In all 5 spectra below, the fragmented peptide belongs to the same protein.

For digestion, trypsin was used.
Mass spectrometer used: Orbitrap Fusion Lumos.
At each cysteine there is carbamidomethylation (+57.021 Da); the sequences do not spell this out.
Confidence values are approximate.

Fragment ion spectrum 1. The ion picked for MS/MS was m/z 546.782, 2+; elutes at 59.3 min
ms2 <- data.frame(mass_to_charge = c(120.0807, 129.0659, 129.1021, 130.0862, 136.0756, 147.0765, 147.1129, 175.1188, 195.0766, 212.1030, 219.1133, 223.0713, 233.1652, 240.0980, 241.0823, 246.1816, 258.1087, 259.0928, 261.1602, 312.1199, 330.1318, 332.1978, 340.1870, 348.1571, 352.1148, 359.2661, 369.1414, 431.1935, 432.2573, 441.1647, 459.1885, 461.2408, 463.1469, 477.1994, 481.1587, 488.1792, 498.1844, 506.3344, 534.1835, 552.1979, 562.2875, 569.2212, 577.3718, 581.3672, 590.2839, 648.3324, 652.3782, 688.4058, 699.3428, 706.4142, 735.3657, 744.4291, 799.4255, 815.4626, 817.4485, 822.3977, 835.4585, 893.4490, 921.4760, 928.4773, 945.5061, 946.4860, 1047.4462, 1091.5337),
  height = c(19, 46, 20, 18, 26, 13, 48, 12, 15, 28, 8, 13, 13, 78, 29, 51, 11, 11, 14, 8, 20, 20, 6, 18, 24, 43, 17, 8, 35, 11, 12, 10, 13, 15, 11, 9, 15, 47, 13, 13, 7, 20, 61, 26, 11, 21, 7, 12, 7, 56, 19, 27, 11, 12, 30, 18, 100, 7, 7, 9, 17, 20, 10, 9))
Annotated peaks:
| m/z | ion |
|---|---|
| 147.1129 | y1+ +K |
| 246.1816 | y2+ +V |
| 359.2661 | y3+ +L |
| 506.3344 | y4+ +F |
| 577.3718 | y5+ +A |
| 706.4142 | y6+ +E |
| 835.4585 | y7+ +E |
| 258.1087 | b2+ +EQ |
| 129.1021 | y1-H2O+ |
| 130.0862 | y1-NH3+ |
| 688.4058 | y6-H2O+ |
| 817.4485 | y7-H2O+ |
| 945.5061 | y8-H2O+ |
| 946.4860 | y8-NH3+ |
| 240.0980 | b2-H2O+ |
| 241.0823 | b2-NH3+ |
| 369.1414 | b3-H2O+ |
| 498.1844 | b4-H2O+ |
| 569.2212 | b5-H2O+ |
| 219.1133 | int. AF |
| 233.1652 | int. FL-CO |
| 259.0928 | int. EE |
| 261.1602 | int. FL |
| 312.1199 | int. EEA-H2O |
| 330.1318 | int. EEA |
| 332.1978 | int. AFL |
| 348.1571 | int. EAF |
| 461.2408 | int. EAFL |
| 477.1994 | int. EEAF |
| 120.0807 | imm(F) |
Best candidate: EQEEAFLVK (99%)
Another precursor seems to contribute: KPELLYASSTDGTVR, 3+, precursor 546.29. Ions: y1+ 175.1188, y4+ 432.2573, b5+ 581.3672, y6+ 648.3324, y7+ 735.3657, b6+ 744.4291, b7+ 815.4626, y8+ 822.3977

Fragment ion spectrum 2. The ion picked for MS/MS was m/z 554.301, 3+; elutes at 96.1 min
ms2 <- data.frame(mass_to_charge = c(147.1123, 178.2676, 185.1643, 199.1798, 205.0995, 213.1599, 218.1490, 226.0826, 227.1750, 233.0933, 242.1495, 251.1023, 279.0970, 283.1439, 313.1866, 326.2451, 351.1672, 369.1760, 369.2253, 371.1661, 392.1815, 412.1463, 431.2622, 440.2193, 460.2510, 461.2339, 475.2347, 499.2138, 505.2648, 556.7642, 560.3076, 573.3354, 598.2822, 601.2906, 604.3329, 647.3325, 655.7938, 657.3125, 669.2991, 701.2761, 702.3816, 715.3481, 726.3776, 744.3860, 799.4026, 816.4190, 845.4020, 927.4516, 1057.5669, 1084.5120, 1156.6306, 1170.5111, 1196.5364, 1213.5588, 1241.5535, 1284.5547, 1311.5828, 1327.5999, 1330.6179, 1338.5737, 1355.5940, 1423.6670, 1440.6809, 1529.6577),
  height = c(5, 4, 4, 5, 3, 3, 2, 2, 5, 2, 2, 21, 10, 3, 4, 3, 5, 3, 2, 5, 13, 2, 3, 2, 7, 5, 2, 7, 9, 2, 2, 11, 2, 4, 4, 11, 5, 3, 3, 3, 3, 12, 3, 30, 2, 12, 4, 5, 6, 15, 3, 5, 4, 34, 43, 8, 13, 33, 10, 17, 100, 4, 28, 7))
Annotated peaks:
| m/z | ion |
|---|---|
| 147.1123 | y1+ +K |
| 218.1490 | y2+ +A |
| 460.2510 | y4+ +NQ |
| 573.3354 | y5+ +L |
| 702.3816 | y6+ +E |
| 816.4190 | y7+ +N |
| 1057.5669 | y9+ +LQ |
| 1156.6306 | y10+ +V |
| 279.0970 | b2+ +DY |
| 392.1815 | b3+ +I |
| 505.2648 | b4+ +I |
| 604.3329 | b5+ +V |
| 927.4516 | y8-NH3+ |
| 251.1023 | a2+ |
Best candidate: DYIIVLQNELNQAK (99%)

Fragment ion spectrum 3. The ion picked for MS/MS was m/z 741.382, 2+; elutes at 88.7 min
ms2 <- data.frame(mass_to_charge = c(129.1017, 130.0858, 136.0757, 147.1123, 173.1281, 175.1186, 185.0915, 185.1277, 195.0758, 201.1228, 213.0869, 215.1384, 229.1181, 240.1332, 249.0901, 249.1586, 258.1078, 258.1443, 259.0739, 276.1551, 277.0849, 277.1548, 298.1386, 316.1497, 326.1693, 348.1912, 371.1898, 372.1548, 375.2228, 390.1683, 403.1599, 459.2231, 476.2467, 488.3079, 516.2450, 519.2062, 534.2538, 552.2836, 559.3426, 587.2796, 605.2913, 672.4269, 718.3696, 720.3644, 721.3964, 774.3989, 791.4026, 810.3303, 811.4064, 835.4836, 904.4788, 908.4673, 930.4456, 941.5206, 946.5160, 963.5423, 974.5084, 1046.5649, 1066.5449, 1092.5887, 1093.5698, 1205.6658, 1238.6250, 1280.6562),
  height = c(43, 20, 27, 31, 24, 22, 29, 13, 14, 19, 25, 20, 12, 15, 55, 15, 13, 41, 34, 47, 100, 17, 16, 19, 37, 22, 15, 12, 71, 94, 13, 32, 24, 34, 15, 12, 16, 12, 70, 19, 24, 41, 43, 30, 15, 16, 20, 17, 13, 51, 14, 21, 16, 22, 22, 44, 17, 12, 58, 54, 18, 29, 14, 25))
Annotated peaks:
| m/z | ion |
|---|---|
| 147.1123 | y1+ +K |
| 276.1551 | y2+ +E |
| 375.2228 | y3+ +V |
| 488.3079 | y4+ +I |
| 559.3426 | y5+ +A |
| 672.4269 | y6+ +I |
| 835.4836 | y7+ +Y |
| 963.5423 | y8+ +Q |
| 1092.5887 | y9+ +E |
| 1205.6658 | y10+ +L |
| 277.0849 | b2+ +M[+15.9949]E |
| 390.1683 | b3+ +L |
| 519.2062 | b4+ +E |
| 810.3303 | b6+ +QY |
| 129.1017 | y1-H2O+ |
| 130.0858 | y1-NH3+ |
| 258.1443 | y2-H2O+ |
| 946.5160 | y8-NH3+ |
| 213.0869 | b2-CH4SO+ |
| 259.0739 | b2-H2O+ |
| 326.1693 | b3-CH4SO+ |
| 372.1548 | b3-H2O+ |
| 249.0901 | a2+ |
| 185.1277 | int. IA |
| 201.1228 | int. VE-CO |
| 229.1181 | int. VE |
| 249.1586 | int. YI-CO |
| 258.1078 | int. EQ |
| 277.1548 | int. YI |
| 348.1912 | int. YIA |
| 371.1898 | int. LEQ |
| 476.2467 | int. QYIA |
| 534.2538 | int. LEQY |
| 136.0757 | imm(Y) |
Best candidate: M[+15.9949]ELEQYIAIVEK (99%)

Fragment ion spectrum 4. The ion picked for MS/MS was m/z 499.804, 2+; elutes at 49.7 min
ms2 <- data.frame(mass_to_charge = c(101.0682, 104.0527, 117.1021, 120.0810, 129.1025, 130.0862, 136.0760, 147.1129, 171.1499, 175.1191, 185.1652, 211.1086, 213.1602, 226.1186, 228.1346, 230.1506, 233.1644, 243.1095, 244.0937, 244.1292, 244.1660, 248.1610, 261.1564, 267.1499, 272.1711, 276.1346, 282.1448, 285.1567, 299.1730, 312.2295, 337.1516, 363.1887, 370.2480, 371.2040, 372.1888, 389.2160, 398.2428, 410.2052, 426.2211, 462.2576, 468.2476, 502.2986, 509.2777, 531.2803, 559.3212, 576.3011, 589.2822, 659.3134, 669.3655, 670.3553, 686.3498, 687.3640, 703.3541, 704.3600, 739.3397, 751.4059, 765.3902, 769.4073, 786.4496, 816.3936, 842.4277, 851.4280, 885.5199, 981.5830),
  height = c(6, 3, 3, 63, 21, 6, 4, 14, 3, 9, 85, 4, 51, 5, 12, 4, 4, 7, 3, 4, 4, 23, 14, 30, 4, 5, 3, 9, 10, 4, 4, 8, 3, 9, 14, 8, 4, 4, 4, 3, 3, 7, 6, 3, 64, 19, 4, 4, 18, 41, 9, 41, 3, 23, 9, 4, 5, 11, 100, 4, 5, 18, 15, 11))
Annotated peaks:
| m/z | ion |
|---|---|
| 147.1129 | y1+ +K |
| 261.1564 | y2+ +N |
| 389.2160 | y3+ +Q |
| 502.2986 | y4+ +L |
| 559.3212 | y5+ +G |
| 786.4496 | y7+ +VQ |
| 885.5199 | y8+ +V |
| 213.1602 | b2+ +LV |
| 312.2295 | b3+ +V |
| 129.1025 | y1-H2O+ |
| 130.0862 | y1-NH3+ |
| 244.1292 | y2-NH3+ |
| 371.2040 | y3-H2O+ |
| 372.1888 | y3-NH3+ |
| 670.3553 | y6-NH3+ |
| 185.1652 | a2+ |
| 228.1346 | int. VQ |
| 243.1095 | int. QN |
| 285.1567 | int. VQG |
| 299.1730 | int. QGL |
| 398.2428 | int. VQGL |
Best candidate: LVVQGLQNK (99%)

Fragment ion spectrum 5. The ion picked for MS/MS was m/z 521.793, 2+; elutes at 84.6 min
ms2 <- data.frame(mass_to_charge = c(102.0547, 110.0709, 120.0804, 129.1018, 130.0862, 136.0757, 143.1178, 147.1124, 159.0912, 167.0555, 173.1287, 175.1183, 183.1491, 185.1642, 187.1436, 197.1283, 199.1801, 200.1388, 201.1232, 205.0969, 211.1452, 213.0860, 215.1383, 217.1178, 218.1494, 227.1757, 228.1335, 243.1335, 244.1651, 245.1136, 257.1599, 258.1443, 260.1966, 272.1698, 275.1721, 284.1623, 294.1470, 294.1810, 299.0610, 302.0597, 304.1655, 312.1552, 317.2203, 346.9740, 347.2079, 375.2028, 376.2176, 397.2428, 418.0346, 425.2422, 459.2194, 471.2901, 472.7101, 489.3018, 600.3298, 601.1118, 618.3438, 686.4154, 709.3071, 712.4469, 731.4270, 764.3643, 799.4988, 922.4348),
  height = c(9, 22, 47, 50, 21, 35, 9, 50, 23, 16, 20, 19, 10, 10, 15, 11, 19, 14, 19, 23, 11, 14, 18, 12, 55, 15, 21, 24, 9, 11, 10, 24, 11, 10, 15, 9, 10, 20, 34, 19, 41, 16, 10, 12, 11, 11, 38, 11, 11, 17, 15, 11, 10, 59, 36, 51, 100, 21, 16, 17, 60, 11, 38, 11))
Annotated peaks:
| m/z | ion |
|---|---|
| 147.1124 | y1+ +K |
| 275.1721 | y2+ +Q |
| 376.2176 | y3+ +T |
| 489.3018 | y4+ +L |
| 618.3438 | y5+ +E |
| 731.4270 | y6+ +I |
| 312.1552 | b3+ +[-17.0265]-QSI |
| 425.2422 | b4+ +I |
| 129.1018 | y1-H2O+ |
| 130.0862 | y1-NH3+ |
| 257.1599 | y2-H2O+ |
| 258.1443 | y2-NH3+ |
| 471.2901 | y4-H2O+ |
| 600.3298 | y5-H2O+ |
| 294.1470 | b3-H2O+ |
| 284.1623 | a3+ |
| 397.2428 | a4+ |
| 102.0547 | imm(E) |
Best candidate: [-17.0265]-QSIIELTQK (99%)

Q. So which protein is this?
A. Dynein regulatory complex subunit 4 (g.20237, A0A1B6FRT5, Cuerna arida).

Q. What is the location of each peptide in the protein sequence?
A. EQEEAFLVK (5-13), DYIIVLQNELNQAK (80-93), LVVQGLQNK (94-102), QSIIELTQK (122-130), MELEQYIAIVEK (147-158).

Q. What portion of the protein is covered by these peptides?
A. Out of 205 residues, 53; that is 26%.